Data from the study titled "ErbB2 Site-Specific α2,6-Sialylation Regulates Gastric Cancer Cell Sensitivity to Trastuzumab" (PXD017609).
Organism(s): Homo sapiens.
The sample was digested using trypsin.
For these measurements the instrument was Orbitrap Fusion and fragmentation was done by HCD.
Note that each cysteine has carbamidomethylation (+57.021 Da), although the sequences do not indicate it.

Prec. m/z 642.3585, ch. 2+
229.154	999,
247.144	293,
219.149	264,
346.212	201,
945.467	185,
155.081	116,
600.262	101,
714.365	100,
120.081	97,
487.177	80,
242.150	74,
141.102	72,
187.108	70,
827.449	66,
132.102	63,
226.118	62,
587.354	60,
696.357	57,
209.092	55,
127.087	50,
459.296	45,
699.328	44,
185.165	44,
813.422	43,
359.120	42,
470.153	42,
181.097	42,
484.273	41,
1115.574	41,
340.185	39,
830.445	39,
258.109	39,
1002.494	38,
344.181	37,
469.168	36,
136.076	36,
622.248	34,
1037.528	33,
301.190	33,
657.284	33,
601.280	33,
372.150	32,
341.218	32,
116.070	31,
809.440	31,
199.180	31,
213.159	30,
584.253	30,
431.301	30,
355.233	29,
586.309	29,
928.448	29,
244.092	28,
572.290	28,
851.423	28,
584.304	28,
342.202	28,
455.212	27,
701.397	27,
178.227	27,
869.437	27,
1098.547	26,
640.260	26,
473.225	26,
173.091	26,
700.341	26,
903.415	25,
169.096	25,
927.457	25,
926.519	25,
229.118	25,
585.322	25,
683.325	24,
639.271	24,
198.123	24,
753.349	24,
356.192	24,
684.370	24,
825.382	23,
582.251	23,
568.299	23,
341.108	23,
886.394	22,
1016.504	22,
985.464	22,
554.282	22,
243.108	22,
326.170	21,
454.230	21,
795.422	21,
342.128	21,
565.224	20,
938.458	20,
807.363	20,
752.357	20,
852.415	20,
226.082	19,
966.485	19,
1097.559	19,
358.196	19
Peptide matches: {"LLQETELVEPL": 0.99}
Modified residues: none
Molecular formula: C58H98N12O20
Theoretical neutral mass: 1282.7020 Da
Mass error: +0.3 ppm
Matched intensity: 31%
Bond coverage: 8 of 10
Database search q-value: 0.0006
From protein: Receptor tyrosine-protein kinase erbB-2 (ERBB2, P04626)
Neutral mass: 1282.702 Da
Termini: one end was not made by the enzyme
Order not fixed by the main ion series: L1-Q3
Identified fragments: 229.154 y2, 714.365 b6, 827.449 b7, 132.102 y1, 696.357 b6-H2O, 484.273 b4, 340.185 y3-H2O, 344.181 TEL internal, 809.440 b7-H2O, 199.180 a2, 355.233 b3, 342.202 ELV internal, 473.225 ETEL internal, 926.519 b8, 585.322 b5, 568.299 b5-NH3, 326.170 VEP internal, 358.196 y3